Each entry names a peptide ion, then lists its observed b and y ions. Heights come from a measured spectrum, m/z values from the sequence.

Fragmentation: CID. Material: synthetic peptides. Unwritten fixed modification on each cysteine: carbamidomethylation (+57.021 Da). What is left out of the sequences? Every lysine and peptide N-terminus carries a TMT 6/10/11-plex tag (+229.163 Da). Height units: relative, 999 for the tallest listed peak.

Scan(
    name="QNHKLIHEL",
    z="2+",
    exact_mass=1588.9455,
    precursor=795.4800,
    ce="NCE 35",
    ms2={729.933: (999, "b8++"), 665.411: (699, "b7++"), 596.882: (410, "b6++"), 1192.757: (310, "b6"), 540.340: (240, "b5++"), 1079.673: (150, "b5"), 398.203: (130, "y3"), 966.589: (110, "b4"), 483.798: (90, "b4++"), 981.629: (80, "y6"), 624.372: (70, "y5"), 609.331: (60, "b3"), 1118.688: (50, "y7"), 1232.731: (50, "y8"), 472.272: (40, "b2"), 358.229: (30, "b1"), 511.287: (30, "y4"), 616.869: (30, "y8++")}
)

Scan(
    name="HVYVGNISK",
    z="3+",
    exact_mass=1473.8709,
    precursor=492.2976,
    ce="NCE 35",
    ms2={463.308: (999, "y2"), 450.250: (899, "b6++"), 506.793: (739, "b7++"), 376.276: (330, "y1"), 550.309: (190, "b8++"), 393.229: (170, "b5++"), 364.718: (140, "b4++"), 466.298: (140, "b2"), 374.232: (110, "y5++"), 629.361: (110, "b3"), 576.392: (90, "y3"), 728.429: (80, "b4"), 315.184: (60, "b3++"), 423.766: (60, "y6++"), 747.456: (60, "y5"), 367.229: (50, "b1"), 785.451: (50, "b5"), 899.494: (50, "b6"), 345.721: (40, "y4++"), 505.298: (40, "y7++"), 288.700: (30, "y3++"), 690.435: (30, "y4")}
)

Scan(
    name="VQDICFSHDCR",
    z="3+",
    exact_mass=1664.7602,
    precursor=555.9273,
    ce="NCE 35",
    ms2={572.324: (999, "b3"), 666.316: (740, "b9++"), 335.150: (703, "y2"), 547.729: (666, "y8++"), 491.187: (407, "y7++"), 685.408: (407, "b4"), 674.267: (259, "y5"), 746.332: (222, "b10++"), 587.235: (185, "y4"), 821.336: (185, "y6"), 845.439: (148, "b5"), 329.239: (111, "b1"), 450.177: (111, "y3"), 457.297: (111, "b2"), 175.119: (74, "y1"), 294.121: (74, "y4++"), 337.637: (74, "y5++"), 411.172: (74, "y6++"), 981.367: (74, "y7"), 992.507: (37, "b6")}
)